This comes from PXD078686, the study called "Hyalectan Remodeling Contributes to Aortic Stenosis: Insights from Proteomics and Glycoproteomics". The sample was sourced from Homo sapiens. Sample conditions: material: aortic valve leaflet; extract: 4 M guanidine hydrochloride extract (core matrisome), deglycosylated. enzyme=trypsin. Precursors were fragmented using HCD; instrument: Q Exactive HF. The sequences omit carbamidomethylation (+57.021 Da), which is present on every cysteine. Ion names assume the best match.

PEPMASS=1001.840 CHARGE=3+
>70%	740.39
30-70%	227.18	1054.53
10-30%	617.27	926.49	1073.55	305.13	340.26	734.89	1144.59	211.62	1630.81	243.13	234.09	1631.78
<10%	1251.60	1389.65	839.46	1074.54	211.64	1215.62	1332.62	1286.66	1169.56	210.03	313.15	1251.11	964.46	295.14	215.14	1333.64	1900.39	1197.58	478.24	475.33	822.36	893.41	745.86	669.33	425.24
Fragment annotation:
740.39,y6
839.46,y7
926.49,y8
1073.55,y9
1144.59,y10
1215.62,y11
1286.66,y12
1630.81,y15
1054.53,y20 2+
1169.56,y22 2+
1251.11,y23 2+
1332.62,y24 2+
227.18,b2
340.26,b3
478.24,int. PGSHV
Likeliest peptide: IILYYTEPGSHVSQEAAAFSVPVMTHR
ID confidence: near certain, 99%
Modified residues: none
Calculated mass: 3002.4960 Da
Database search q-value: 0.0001
Organism: Homo sapiens
Precursor neutral mass: 3002.498 Da